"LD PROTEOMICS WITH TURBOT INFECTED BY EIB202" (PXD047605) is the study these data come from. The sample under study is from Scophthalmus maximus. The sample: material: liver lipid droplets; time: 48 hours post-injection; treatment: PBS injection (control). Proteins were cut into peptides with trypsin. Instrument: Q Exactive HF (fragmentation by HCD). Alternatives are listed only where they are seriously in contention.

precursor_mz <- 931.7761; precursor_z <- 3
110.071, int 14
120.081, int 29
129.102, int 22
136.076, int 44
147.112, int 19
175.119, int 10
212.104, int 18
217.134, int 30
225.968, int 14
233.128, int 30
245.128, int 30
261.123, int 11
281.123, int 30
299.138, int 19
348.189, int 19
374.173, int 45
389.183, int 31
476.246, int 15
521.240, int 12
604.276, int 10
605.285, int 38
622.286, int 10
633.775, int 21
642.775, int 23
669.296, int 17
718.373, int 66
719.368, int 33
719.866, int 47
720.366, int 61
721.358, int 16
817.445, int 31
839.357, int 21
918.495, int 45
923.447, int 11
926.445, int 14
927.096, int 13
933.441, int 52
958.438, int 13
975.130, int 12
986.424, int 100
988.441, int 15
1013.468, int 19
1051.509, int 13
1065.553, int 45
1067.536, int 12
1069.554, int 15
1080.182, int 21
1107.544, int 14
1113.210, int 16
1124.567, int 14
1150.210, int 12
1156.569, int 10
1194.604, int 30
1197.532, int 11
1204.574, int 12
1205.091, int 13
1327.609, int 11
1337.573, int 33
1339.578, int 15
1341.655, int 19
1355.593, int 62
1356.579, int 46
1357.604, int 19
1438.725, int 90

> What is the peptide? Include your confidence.
1) ATAVDHDEFPNSAPFEFTVIEQGGSK (0.99)

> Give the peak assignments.
imm. H at 110.07, imm. F at 120.08, y1-H2O at 129.10, y1 at 147.11, PN internal at 212.10, FP-CO internal at 217.13, FP internal at 245.13, PNS-H2O internal at 281.12, PNS internal at 299.14, y4 at 348.19, EFP internal at 374.17, y5 at 476.25, PFEF internal at 521.24, y6 at 605.29, PFEFT internal at 622.29, b12-H2O 2+ at 633.78, b12 2+ at 642.78, b13-H2O 2+ at 669.30, y7 at 718.37, y13 2+ at 719.87, y13 2+ isotope at 720.37, PFEFTV internal at 721.36, y8 at 817.45, b8 at 839.36, y9 at 918.50, b9 at 986.42, y10 at 1065.55, y11 at 1194.60, b11 at 1197.53, b13-H2O at 1337.57, y12 at 1341.66, b13 at 1355.59, y13 at 1438.73

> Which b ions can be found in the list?
b8, b9, b11, b12 and b13.